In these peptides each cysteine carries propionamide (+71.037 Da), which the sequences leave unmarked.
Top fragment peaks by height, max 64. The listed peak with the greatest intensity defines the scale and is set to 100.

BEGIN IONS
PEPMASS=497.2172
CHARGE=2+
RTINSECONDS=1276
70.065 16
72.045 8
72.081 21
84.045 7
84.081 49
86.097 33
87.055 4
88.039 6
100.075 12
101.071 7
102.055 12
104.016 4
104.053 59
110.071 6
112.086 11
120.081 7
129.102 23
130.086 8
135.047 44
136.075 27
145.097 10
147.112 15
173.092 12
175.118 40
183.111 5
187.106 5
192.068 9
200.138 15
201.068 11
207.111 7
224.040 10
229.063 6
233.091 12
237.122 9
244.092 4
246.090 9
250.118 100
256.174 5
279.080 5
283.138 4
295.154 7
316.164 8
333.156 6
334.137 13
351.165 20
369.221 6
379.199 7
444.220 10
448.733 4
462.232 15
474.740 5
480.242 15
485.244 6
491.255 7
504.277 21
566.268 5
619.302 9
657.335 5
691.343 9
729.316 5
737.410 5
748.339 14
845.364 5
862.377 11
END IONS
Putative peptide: MNEDTLDR
How sure: confident, 99%
Chemical formula: C38H64N12O17S | Theoretical neutral mass: 992.4233 Da | Precursor mass error: -3.5 ppm | Cleavages seen: 4 of 7 | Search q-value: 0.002 | Protein match: Nucleolus and neural progenitor protein (Nepro, Q8R2U2) | Order taken from the database: M1-N2, T5-D7
Fragment matches: [(84.045, "imm(E-H2O)"), (86.097, "imm(L/I)"), (87.055, "imm(N)"), (88.039, "imm(D)"), (102.055, "imm(E)"), (104.053, "imm(M)"), (112.086, "imm(R-NH3)"), (175.118, "y_1"), (229.063, "b_2-NH3"), (246.090, "b_2"), (504.277, "y_4"), (619.302, "y_5"), (748.339, "y_6"), (845.364, "y_7-NH3")]

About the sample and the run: The origin of the sample is Mus musculus. Proteins were subjected to digestion with trypsin.